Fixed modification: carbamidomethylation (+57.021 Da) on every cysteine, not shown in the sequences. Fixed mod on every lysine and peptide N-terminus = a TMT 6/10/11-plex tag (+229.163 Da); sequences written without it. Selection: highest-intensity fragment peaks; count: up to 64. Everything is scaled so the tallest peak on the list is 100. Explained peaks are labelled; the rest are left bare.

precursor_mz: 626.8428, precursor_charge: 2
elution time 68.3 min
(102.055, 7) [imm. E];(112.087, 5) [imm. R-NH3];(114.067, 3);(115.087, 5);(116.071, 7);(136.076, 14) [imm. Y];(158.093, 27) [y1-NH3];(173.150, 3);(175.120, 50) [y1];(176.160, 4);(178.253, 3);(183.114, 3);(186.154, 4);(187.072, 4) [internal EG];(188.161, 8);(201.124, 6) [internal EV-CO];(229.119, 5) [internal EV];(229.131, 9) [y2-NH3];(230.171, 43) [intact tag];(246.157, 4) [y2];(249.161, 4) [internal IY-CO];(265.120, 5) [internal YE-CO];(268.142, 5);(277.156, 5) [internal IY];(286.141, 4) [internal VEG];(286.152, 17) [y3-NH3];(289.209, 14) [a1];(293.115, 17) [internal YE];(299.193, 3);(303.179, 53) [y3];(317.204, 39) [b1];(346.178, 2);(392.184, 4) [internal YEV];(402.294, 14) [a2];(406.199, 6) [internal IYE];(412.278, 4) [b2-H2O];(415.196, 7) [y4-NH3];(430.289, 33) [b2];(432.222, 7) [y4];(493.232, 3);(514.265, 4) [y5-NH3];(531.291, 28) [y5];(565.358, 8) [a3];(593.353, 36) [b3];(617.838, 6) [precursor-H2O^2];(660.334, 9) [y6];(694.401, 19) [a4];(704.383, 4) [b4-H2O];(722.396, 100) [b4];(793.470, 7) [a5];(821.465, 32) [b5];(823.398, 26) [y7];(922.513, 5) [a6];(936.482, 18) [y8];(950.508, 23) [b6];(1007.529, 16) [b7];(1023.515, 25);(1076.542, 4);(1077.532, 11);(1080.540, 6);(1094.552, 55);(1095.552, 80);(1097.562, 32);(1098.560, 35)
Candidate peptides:
1) SIYEVEGAR [99%]
Modified residues: only the fixed ones; Calculated mass: 1251.6662 Da; Share of listed intensity explained: 71%; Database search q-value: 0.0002; Protein: LL-diaminopimelate aminotransferase (dapL, Q18T09); Protein positions: 231-239; Species: Desulfitobacterium hafniense; Measured neutral mass: 1251.671 Da; Order taken from the database: none

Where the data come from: In terms of species, the sample is from Desulfitobacterium hafniense DCB-2. The sample: strain: DCB-2; material: cells; extract: OFF-Gel peptide fraction; fraction: 02. Protein digestion was performed with trypsin. Fragmentation was carried out by HCD, with Orbitrap Fusion Lumos as the instrument.